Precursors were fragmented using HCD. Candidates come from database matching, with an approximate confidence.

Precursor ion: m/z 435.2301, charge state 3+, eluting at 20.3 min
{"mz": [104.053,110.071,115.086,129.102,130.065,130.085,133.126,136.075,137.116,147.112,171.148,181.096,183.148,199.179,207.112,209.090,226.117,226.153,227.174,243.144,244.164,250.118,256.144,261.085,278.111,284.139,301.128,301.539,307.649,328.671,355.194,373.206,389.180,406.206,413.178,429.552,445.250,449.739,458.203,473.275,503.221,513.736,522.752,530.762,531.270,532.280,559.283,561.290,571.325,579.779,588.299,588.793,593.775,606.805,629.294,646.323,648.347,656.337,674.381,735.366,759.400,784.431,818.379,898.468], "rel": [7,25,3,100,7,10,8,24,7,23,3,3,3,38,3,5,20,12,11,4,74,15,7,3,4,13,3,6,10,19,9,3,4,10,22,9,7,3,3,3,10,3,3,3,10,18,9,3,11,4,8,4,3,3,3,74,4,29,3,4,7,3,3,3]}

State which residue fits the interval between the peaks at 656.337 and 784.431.
The match is lysine (K): gap 128.094, residue mass 128.095.

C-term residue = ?
Lysine, K.

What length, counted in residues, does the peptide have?
The peptide has 10 residues.

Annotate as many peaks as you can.
147.11 (y1 +K), 244.16 (y2 +P), 373.21 (y3 +E), 559.28 (y4 +W), 656.34 (y5 +P), 328.67 (y5++), 784.43 (y6 +K), 898.47 (y7 +N), 449.74 (y7++), 531.27 (y8++ +Y), 588.30 (y9++ +N), 243.14 (b2 +KN), 406.21 (b3 +Y), 648.35 (b5 +NK), 530.76 (b8++ +PWE), 129.10 (y1-H2O), 130.09 (y1-NH3), 226.15 (y2-H2O), 355.19 (y3-H2O), 579.78 (y9-NH3++), 226.12 (b2-NH3), 389.18 (b3-NH3), 503.22 (b4-NH3), 429.55 (prec-NH3+++), 413.18 (int(PWE)), 136.08 (imm. Y)

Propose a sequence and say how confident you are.
KNYNKPWEPK
Chance of being right: 0.99